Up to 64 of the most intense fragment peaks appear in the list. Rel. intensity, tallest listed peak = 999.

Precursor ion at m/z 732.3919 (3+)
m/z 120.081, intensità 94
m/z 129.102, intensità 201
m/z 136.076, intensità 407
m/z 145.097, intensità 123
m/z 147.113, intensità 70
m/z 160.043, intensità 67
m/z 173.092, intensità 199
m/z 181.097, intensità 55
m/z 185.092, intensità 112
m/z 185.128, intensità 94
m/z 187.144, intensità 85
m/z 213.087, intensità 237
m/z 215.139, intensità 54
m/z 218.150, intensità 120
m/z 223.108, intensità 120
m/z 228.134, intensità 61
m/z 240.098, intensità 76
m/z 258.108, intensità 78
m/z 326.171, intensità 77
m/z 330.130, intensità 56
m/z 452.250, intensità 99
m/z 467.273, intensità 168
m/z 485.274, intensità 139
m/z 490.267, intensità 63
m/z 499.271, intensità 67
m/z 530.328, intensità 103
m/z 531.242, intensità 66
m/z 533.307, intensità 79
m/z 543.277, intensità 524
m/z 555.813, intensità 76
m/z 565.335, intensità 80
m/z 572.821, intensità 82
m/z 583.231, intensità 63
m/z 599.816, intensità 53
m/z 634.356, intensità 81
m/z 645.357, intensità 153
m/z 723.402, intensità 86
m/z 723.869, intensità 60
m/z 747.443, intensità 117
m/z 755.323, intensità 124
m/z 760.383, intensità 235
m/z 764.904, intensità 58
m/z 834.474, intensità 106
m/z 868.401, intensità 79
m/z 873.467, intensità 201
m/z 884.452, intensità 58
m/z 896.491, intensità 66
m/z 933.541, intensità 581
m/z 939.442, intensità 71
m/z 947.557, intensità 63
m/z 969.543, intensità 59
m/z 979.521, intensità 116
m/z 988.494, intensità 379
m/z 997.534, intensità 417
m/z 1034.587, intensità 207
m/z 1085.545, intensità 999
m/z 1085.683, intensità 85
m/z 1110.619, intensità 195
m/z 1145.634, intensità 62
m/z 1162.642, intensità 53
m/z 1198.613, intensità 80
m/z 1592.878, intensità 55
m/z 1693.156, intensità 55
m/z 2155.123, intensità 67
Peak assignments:
* 147.113 = y1
* 218.150 = y2
* 530.328 = y5
* 645.357 = y6
* 760.383 = y7
* 873.467 = y8
* 988.494 = y9
* 1085.545 = y10
* 543.277 = y10++
* 599.816 = y11++
* 129.102 = b2++
* 533.307 = b4
* 634.356 = b5
* 747.443 = b6
* 834.474 = b7
* 997.534 = b8
* 499.271 = b8++
* 1110.619 = b9
* 555.813 = b9++
* 979.521 = b8-H2O
* 490.267 = b8-H2O++
* 969.543 = a8
* 185.092 = int PD-CO
* 185.128 = int LA
* 187.144 = int TL-CO
* 213.087 = int PD
* 215.139 = int TL
* 326.171 = int LPD
* 120.081 = immonium F
* 136.076 = immonium Y
Putative peptide: KKFETLSYLPDLDDAQLAK
Estimated confidence: very high
Close rivals: -
Formula: C100H159N23O32 | Theoretical neutral mass: 2194.1522 Da | Explained intensity: 62% | Bond coverage: 14 of 18 | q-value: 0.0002 | Neutral mass: 2194.154 Da | Order not shown by the fragments: F3-E4, A15-L17

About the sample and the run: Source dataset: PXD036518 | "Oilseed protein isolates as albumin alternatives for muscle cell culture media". Recorded for this sample: organism: Glycine max; material: soybean protein isolate; extract: alkaline extraction, acid precipitation, soluble at pH 7.2, ultrafiltration 3 kDa. Protein cleavage by trypsin. Setup: Orbitrap Exploris 480, HCD.